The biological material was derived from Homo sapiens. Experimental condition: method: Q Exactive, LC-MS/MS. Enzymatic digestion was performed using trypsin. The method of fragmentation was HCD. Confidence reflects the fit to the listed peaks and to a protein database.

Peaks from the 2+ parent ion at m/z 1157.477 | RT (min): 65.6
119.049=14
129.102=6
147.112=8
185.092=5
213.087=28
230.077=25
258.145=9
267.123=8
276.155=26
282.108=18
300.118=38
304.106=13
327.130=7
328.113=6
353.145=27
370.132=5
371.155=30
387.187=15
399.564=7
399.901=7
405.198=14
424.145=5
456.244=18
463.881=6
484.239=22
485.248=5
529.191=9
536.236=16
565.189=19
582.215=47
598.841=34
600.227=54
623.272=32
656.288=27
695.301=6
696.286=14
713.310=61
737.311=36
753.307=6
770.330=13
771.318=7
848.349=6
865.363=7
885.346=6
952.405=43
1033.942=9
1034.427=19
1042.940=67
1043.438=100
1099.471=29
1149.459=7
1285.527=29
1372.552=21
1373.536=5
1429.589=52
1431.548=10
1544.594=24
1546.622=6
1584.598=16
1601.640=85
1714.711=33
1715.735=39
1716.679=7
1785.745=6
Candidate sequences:
* NDPDSALGN(deam)GSGEFSQNSMEEK (confidence 99%)
Elemental formula: C92H140N26O42S
Source protein: Cordon-bleu protein-like 1 (COBLL1, Q53SF7)
Position in protein: 457-478
Species: Homo sapiens
Neutral mass: 2312.939 Da
Labelled peaks: 1043.438 [y20++ iso1]; 1601.640 [y15]; 1042.940 [y20++]; 713.310 [b7]; 600.227 [b6]; 1429.589 [y13]; 582.215 [b6-H2O]; 952.405 [y8]; 300.118 [int. PDS]; 737.311 [y6]; 1714.711 [y16]; 623.272 [y5]; 371.155 [int. PDSA]; 1285.527 [y11]; 1099.471 [y9]; 213.087 [int. DP]; 276.155 [y2]; 230.077 [b2]; 1544.594 [y14]; 484.239 [int. PDSAL]; 1372.552 [y12]; 1034.427 [y20-NH3++]; 282.108 [int. PDS-H2O]; 536.236 [y4]; 1584.598 [y15-NH3]; 387.187 [y3-H2O]; 696.286 [b7-NH3]; 405.198 [y3]; 770.330 [b8]; 1431.548 [b15-H2O]; 258.145 [y2-H2O]; 529.191 [b5]; 1033.942 [y20-H2O++]; 147.112 [y1]; 865.363 [y7]; 327.130 [b3]; 129.102 [y1-H2O]; 1785.745 [y17]; 885.346 [b9]; 328.113 [int. DPD]; 753.307 [b8-NH3]; 695.301 [b7-H2O]; 848.349 [y7-NH3]; 424.145 [b4-H2O]; 185.092 [int. DP-CO]